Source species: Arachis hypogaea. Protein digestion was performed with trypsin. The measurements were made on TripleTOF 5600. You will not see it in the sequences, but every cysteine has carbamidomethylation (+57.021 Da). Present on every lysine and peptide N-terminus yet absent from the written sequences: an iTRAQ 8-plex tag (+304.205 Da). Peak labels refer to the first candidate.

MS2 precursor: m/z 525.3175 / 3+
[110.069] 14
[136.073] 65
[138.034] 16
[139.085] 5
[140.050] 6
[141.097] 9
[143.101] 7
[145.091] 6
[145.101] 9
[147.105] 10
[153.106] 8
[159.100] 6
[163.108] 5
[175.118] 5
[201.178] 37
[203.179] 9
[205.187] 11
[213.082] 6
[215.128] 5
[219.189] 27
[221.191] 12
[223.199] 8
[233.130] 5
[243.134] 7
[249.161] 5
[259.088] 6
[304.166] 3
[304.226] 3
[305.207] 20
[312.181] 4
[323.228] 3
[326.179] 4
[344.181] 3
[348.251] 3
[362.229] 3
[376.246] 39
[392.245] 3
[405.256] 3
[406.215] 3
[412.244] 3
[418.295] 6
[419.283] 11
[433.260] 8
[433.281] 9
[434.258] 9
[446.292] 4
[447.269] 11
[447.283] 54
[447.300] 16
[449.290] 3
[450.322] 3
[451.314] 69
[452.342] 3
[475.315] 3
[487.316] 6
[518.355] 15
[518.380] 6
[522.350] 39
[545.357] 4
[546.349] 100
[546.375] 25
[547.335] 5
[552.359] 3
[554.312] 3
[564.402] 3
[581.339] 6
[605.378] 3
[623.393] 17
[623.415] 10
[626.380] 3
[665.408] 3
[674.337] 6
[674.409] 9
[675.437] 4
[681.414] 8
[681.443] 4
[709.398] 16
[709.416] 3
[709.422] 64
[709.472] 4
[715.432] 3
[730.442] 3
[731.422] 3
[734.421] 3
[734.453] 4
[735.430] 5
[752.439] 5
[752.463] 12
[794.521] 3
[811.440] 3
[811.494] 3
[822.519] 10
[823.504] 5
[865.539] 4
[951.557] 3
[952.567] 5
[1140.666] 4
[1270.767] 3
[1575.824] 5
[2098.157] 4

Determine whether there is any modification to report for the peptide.
None to report.

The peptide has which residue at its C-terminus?
Lysine (K).

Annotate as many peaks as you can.
136.073 imm Y; 243.134 LE internal; 305.207 intact tag; 344.181 LET internal; 348.251 a1; 376.246 b1; 419.283 a2; 433.260 y5++; 447.283 b2; 451.314 y1; 518.355 a3; 522.350 y2; 546.349 b3; 605.378 y3-H2O; 623.393 y3; 681.414 a4; 709.416 b4; 734.421 y4-H2O; 735.430 y4-NH3; 752.439 y4; 865.539 y5; 951.557 b6

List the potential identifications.
AAVYLETAK
Estimated confidence: very strong
Lower-ranked matches: none

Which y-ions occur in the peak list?
y1, y2, y3, y4 and y5.